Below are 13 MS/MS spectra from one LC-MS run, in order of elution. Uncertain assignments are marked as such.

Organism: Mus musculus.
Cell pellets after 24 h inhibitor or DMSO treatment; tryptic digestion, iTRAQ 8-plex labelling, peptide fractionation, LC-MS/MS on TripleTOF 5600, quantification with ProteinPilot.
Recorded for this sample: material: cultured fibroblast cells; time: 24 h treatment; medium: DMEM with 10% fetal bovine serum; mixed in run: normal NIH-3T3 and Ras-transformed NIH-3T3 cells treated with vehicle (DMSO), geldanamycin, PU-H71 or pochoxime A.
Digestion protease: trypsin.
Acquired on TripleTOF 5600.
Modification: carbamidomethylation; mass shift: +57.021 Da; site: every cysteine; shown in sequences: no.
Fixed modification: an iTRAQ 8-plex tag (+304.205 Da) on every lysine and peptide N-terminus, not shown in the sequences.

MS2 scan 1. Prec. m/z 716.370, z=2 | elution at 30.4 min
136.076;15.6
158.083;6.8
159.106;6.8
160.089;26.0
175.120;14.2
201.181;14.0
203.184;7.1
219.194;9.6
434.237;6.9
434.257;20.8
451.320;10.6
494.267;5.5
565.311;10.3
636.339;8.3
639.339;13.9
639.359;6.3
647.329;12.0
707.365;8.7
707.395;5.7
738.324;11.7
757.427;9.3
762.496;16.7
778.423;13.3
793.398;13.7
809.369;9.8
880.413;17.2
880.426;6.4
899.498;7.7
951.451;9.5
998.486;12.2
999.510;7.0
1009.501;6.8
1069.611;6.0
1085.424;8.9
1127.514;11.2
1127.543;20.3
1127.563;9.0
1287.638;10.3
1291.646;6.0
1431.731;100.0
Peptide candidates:
* EMIDIYSTR | confident, 99%
What each peak is: y1 +R 175.120, y5 639.339, y7++ +ID 434.237, y8 +M 998.486, b1 +E 434.257, b4 +MID 793.398, prec-H2O++ 707.365, prec 1431.731, imm Y 136.076

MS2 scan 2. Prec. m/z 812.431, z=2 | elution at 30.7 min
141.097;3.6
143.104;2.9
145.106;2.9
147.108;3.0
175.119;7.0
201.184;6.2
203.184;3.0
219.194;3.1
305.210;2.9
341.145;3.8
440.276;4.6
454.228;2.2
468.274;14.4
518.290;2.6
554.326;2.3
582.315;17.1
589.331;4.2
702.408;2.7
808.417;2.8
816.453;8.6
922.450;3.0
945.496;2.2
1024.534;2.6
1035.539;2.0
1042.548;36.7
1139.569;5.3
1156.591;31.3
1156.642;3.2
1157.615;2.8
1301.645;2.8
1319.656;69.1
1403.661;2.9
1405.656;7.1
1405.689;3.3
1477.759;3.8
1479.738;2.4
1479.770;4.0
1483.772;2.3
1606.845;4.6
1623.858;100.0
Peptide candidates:
* YNPENLATLER | confident, 99%
What each peak is: y1 +R 175.119, y4 +TLE 518.290, y5 +A 589.331, y6 +L 702.408, y7 +N 816.453, y8 +E 945.496, y9 +P 1042.548, y10 +N 1156.591, b1 +Y 468.274, b2 +N 582.315, b4 +PE 808.417, b5 +N 922.450, b6 +L 1035.539, y9-H2O 1024.534, y10-NH3 1139.569, a1 440.276, a2 554.326, prec 1623.858, internal NPE 341.145, internal PENL 454.228, intact tag 305.210

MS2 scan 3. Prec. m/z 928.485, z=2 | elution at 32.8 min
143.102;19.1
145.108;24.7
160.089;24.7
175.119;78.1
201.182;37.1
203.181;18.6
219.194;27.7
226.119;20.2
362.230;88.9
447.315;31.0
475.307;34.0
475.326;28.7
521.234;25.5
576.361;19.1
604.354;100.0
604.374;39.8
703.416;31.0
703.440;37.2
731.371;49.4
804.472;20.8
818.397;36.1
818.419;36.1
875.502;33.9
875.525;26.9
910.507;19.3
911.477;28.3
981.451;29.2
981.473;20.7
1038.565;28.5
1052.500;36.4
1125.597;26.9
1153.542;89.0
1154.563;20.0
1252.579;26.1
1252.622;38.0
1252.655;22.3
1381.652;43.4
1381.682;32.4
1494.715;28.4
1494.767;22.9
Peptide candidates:
* GLEVTAYSPLGSSDR | confident, 99%
What each peak is: y1 +R 175.119, y5 521.234, y7 +PL 731.371, y8 +S 818.397, y9 +Y 981.473, y10 +A 1052.500, y11 +T 1153.542, y12 +V 1252.622, y13 +E 1381.652, y14 +L 1494.767, b1 +G 362.230, b2 +L 475.326, b3 +E 604.354, b4 +V 703.440, b5 +T 804.472, b6 +A 875.525, b7 +Y 1038.565, b8 +S 1125.597, a2 447.315, a3 576.361

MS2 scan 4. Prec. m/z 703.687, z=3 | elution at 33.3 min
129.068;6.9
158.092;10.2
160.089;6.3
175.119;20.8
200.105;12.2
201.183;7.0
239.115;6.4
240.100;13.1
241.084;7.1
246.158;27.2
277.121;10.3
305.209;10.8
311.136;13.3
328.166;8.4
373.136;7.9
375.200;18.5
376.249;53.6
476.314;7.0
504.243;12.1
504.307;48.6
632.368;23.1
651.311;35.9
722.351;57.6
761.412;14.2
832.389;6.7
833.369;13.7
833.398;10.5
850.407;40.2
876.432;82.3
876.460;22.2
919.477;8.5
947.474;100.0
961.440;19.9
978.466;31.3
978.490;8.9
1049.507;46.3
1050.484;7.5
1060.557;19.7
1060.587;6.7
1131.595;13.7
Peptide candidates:
* AQQEDALAQQAFEEAR | confident, 99%
What each peak is: y1 +R 175.119, y2 +A 246.158, y3 +E 375.200, y4 +E 504.243, y5 +F 651.311, y6 +A 722.351, y7 +Q 850.407, y8 +Q 978.466, y9 +A 1049.507, b1 +A 376.249, b2 +Q 504.307, b3 +Q 632.368, b4 +E 761.412, b5 +D 876.432, b6 +A 947.474, b7 +L 1060.557, b8 +A 1131.595, y1-NH3 158.092, y7-H2O 832.389, y8-NH3 961.440, a2 476.314, a6 919.477, internal AQ 200.105, internal FE 277.121, internal QED 373.136

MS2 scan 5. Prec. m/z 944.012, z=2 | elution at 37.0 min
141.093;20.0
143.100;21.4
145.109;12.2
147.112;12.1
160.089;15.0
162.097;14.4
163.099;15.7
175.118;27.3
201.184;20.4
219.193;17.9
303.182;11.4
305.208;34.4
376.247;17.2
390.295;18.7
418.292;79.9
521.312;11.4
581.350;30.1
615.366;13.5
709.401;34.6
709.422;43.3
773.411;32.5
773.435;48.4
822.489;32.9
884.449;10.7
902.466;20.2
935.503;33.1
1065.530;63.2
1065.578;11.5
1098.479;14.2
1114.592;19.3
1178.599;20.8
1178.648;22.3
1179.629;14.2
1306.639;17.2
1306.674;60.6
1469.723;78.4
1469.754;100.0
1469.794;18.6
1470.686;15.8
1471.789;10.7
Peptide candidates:
* IYQIYEGTAQIQR | confident, 99%
What each peak is: y1 +R 175.118, y2 +Q 303.182, y5 +AQI 615.366, y7 +GT 773.435, y8 +E 902.466, y9 +Y 1065.530, y10 +I 1178.599, y11 +Q 1306.674, y12 +Y 1469.723, b1 +I 418.292, b2 +Y 581.350, b3 +Q 709.422, b4 +I 822.489, b6 +YE 1114.592, b10 1471.789, y8-H2O 884.449, a1 390.295, prec-NH3++ 935.503

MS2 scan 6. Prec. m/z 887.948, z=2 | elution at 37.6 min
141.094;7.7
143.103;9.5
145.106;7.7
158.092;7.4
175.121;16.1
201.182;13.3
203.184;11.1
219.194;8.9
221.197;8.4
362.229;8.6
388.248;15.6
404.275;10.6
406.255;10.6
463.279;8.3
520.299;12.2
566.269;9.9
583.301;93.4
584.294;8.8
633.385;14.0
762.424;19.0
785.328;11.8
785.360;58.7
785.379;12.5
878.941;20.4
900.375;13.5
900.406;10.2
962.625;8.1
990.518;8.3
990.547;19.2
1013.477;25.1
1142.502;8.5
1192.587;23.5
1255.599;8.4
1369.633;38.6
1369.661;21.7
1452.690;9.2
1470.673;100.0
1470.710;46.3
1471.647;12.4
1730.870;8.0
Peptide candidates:
* TGGLEIDSDFGGFR | confident, 99%
What each peak is: y1 +R 175.121, y5 583.301, y7 +SD 785.360, y8 +D 900.375, y9 +I 1013.477, y10 +E 1142.502, y11 +L 1255.599, y13 +GG 1369.633, b1 +T 406.255, b2 +G 463.279, b3 +G 520.299, b4 +L 633.385, b5 +E 762.424, b7 +ID 990.547, b9 +SD 1192.587, y1-NH3 158.092, y5-NH3 566.269, prec-H2O++ 878.941

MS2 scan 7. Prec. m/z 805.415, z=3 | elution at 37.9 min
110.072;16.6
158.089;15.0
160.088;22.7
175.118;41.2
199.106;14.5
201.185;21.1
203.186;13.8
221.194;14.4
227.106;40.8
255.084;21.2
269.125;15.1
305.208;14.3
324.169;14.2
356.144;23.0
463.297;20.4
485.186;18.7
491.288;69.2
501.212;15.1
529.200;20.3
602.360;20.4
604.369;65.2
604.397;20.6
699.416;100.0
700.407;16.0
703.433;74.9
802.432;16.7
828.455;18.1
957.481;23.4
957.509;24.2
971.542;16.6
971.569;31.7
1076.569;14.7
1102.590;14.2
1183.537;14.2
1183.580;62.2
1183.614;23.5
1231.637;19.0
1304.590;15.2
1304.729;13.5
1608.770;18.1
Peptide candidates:
* WIVPGGGMEPEEEPSVAAVR | confident, 99%
What each peak is: y1 +R 175.118, y6 602.360, y7 +P 699.416, y8 +E 828.455, y9 +E 957.509, y11 +PE 1183.580, b1 +W 491.288, b2 +I 604.369, b3 +V 703.433, b7 971.569, b8 +M 1102.590, b9 +E 1231.637, y1-NH3 158.089, a1 463.297, internal PGGG 269.125, internal EPE 356.144, internal EPEE 485.186

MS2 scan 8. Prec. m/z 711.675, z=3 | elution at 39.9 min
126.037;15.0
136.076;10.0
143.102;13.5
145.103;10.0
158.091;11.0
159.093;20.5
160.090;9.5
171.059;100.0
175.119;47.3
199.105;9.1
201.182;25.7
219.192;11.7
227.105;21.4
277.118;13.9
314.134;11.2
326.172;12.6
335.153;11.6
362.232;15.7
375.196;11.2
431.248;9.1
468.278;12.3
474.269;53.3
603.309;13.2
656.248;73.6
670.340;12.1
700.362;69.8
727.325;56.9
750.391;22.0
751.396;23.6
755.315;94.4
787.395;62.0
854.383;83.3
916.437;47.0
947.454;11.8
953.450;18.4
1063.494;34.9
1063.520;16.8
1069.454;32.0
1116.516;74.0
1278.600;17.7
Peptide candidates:
* GRGTFCSFDTPDEAIR | fairly confident, 90%
What each peak is: y1 +R 175.119, y5 603.309, y6 +P 700.362, y8 +DT 916.437, b1 +G 362.232, y1-NH3 158.091

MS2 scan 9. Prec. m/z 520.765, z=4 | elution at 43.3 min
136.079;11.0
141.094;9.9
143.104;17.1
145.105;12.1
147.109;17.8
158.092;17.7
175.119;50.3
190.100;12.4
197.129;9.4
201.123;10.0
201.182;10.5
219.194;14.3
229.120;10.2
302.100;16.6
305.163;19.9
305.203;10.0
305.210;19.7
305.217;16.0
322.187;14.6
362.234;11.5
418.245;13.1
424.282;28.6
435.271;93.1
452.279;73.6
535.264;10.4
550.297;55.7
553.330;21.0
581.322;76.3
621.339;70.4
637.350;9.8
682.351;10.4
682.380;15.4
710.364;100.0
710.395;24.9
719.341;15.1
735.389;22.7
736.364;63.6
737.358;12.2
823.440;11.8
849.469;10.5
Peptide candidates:
* GNGGAPGGSSARGAEFDLR | doubtful, 20%
* GFQFVSSSLPDICYR | doubtful, 10%
* anything else | leaning, 70%
More than one peptide fits the precursor and some of the fragments.
What each peak is (top candidate): y1 +R 175.119, y4 +FDL 550.297, y14++ 710.364, b1 +G 362.234, y1-NH3 158.092, y15-NH3++ 737.358, intact tag 305.210

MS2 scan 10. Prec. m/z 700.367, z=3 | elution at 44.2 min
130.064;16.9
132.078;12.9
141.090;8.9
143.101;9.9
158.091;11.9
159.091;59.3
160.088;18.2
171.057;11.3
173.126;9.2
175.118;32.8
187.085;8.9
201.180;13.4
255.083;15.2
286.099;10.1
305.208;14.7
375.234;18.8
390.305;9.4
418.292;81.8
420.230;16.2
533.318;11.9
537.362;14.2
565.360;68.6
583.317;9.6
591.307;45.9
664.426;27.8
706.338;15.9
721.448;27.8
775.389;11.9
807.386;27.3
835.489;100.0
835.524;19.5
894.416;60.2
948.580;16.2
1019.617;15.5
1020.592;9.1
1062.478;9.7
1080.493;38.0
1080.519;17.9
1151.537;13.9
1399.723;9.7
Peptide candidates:
* MFIGGLSWQTSPDSLR | fairly confident, 90%
What each peak is: y1 +R 175.118, y3 +SL 375.234, y7 775.389, b2 +MF 583.317, y1-NH3 158.091, imm W 159.091

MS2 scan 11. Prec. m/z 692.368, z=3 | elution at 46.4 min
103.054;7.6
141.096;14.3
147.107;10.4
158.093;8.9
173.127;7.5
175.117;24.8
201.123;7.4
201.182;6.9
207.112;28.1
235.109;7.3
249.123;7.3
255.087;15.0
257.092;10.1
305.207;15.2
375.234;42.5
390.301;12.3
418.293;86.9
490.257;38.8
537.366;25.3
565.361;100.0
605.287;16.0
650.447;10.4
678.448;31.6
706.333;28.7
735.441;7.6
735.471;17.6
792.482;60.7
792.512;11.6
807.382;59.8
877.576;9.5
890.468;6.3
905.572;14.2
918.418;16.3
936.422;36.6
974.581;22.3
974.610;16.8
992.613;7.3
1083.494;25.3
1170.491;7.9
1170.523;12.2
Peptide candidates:
* LFIGGLSFETTDDSLR | confident, 99%
What each peak is: y1 +R 175.117, y3 +SL 375.234, y4 +D 490.257, y5 +D 605.287, y6 +T 706.333, y7 +T 807.382, y8 +E 936.422, y9 +F 1083.494, y10 +S 1170.523, b1 +L 418.293, b2 +F 565.361, b3 +I 678.448, b4 +G 735.471, b5 +G 792.482, b6 +L 905.572, b7 +S 992.613, y1-NH3 158.093, y8-H2O 918.418, a1 390.301, a2 537.366, a3 650.447, a6 877.576, internal LS-CO 173.127, internal LS 201.123, internal SF-CO 207.112, internal SF 235.109

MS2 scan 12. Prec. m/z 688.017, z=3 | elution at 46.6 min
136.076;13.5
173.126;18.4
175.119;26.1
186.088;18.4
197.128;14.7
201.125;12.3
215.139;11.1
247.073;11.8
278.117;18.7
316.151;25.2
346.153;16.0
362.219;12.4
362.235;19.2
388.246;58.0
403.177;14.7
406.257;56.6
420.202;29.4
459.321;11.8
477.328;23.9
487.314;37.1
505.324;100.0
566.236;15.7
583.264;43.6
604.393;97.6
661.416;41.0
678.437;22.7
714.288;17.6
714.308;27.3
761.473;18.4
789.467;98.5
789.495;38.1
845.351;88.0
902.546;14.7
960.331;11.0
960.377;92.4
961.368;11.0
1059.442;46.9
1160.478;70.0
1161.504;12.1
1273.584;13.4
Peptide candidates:
* TVVGQITVDMMYGGMR | confident, 99%
What each peak is: y1 +R 175.119, y4 +GGM 420.202, y5 +Y 583.264, y6 +M 714.308, y7 +M 845.351, y8 +D 960.377, y9 +V 1059.442, y10 +T 1160.478, y11 +I 1273.584, b1 +T 406.257, b2 +V 505.324, b3 +V 604.393, b4 +G 661.416, b5 +Q 789.467, b6 +I 902.546, y3-NH3 346.153, y4-NH3 403.177, y5-NH3 566.236, b2-H2O 487.314, a2 477.328, internal GQ 186.088, internal IT-H2O 197.128, internal TV 201.125, internal IT 215.139, internal DM 247.073, internal TVD 316.151, imm Y 136.076

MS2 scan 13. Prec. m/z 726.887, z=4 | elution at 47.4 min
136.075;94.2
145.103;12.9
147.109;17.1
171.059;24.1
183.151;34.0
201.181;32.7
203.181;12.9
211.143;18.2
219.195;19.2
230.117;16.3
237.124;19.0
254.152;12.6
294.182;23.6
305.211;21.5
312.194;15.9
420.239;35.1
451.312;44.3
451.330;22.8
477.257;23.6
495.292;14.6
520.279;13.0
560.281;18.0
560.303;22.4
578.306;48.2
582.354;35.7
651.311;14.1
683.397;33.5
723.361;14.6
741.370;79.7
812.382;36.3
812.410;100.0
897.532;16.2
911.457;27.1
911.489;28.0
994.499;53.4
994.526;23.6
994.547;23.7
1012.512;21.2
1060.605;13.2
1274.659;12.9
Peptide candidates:
* DGTYAVTYVPLTAGMYTLTMK | confident, 99%
What each peak is: y1 +K 451.312, y2 +M 582.354, y3 +T 683.397, y5 +TL 897.532, y6 +Y 1060.605, b1 +D 420.239, b2 +G 477.257, b3 +T 578.306, b4 +Y 741.370, b5 +A 812.410, b6 +V 911.489, b7 +T 1012.512, b9 +YV 1274.659, b3-H2O 560.303, b4-H2O 723.361, b7-H2O 994.526, internal PL 211.143, imm Y 136.075, intact tag 305.211